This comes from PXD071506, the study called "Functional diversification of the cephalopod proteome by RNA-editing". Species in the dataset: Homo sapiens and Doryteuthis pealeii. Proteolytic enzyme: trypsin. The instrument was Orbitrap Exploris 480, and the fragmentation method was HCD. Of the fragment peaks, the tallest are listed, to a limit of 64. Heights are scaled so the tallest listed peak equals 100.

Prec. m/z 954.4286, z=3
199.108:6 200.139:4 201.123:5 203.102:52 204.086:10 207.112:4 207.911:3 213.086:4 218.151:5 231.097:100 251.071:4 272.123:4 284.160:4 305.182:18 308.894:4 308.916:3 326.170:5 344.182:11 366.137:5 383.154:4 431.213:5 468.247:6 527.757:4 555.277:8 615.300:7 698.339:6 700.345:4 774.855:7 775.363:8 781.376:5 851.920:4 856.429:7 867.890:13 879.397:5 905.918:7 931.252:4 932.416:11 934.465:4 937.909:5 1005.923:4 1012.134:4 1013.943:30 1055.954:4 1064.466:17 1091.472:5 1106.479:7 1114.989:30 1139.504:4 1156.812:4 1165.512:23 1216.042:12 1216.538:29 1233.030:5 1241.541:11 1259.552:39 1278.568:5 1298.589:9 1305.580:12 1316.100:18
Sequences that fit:
#1 TEISTTTTYEGESRPSSGMSGFSYSAK, 99%
PTMs: none
Chemical formula: C120H185N31O48S
Theoretical neutral mass: 2860.2709 Da
Mass error: -2.4 ppm
Bond coverage: 15 of 26
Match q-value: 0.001
Neutral mass: 2860.264 Da
Assigned peaks:
199.108 6 ?
200.139 4 y2-H2O
201.123 5 y2-NH3
203.102 52 a2
204.086 10 ?
207.112 4 ?
207.911 3 ?
213.086 4 b2-H2O
218.151 5 y2
231.097 100 b2
251.071 4 ?
272.123 4 int. PSS
284.160 4 ?
305.182 18 y3
308.894 4 ?
308.916 3 ?
326.170 5 b3-H2O
344.182 11 b3
366.137 5 ?
383.154 4 ?
431.213 5 b4
468.247 6 y4
527.757 4 ?
555.277 8 y5
615.300 7 b6-H2O
698.339 6 ?
700.345 4 ?
774.855 7 y15++
775.363 8 y15++ isotope
781.376 5 ?
851.920 4 ?
856.429 7 ?
867.890 13 y17++
879.397 5 ?
905.918 7 ?
931.252 4 ?
932.416 11 y18++
934.465 4 ?
937.909 5 ?
1005.923 4 ?
1012.134 4 ?
1013.943 30 y19++
1055.954 4 y20-NH3++
1064.466 17 y20++
1091.472 5 ?
1106.479 7 y21-NH3++
1114.989 30 y21++
1139.504 4 ?
1156.812 4 ?
1165.512 23 y22++
1216.042 12 y23++
1216.538 29 y23++ isotope
1233.030 5 ?
1241.541 11 ?
1259.552 39 y24++
1278.568 5 ?
1298.589 9 ?
1305.580 12 y13
1316.100 18 y25++